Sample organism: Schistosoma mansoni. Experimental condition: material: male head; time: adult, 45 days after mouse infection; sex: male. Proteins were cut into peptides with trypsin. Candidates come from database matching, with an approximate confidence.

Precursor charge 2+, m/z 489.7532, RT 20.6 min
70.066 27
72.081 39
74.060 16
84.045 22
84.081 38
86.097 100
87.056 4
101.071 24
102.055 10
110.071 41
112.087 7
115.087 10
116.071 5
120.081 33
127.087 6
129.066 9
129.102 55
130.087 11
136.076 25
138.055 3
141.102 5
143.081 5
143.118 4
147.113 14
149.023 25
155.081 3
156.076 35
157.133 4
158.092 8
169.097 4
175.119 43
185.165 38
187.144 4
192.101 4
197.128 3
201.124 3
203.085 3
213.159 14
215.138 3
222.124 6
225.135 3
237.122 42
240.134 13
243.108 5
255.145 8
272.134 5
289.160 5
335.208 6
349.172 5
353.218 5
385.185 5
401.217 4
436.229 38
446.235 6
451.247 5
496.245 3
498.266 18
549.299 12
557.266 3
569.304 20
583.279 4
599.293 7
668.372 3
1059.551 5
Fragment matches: 156.08 y1, 255.15 y2, 240.13 b2, 353.22 b3, 222.12 b2-H2O, 335.21 b3-H2O, 84.05 a1, 72.08 immonium V, 84.08 immonium K-NH3, 86.10 immonium L/I, 87.06 immonium N, 101.07 immonium Q, 102.06 immonium E, 110.07 immonium H
Rank 1: [Gln->pyro-Glu]-QKLENQVH [about even, 50%]
Observed mass: 977.492 Da